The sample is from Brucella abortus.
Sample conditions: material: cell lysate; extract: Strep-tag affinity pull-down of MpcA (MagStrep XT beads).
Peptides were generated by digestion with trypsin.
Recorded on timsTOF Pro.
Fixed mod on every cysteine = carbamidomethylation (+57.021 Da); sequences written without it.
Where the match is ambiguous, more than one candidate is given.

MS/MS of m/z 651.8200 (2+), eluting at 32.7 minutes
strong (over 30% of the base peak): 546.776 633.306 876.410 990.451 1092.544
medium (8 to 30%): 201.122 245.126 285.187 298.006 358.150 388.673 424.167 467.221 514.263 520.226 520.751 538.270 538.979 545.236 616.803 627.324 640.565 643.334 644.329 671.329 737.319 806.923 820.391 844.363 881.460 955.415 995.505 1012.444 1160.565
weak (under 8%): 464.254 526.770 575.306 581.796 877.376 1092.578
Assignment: AAGINGWIDEEK (0.90)
Modifications: none
Elemental formula: C57H87N15O20
Calculated mass: 1301.6252 Da
Matched intensity: 43%
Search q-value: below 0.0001
Source protein: Delta-aminolevulinic acid dehydratase (hemB, Q57DZ2)
Protein's organism: Brucella abortus
Order taken from the database: G3-I4, G6-W7, D9-K12
Interpreted peaks:
358.15  internal NGW
467.22  b6-NH3
520.23  y4
633.31  y5
876.41  y7
990.45  y8
1160.57  y10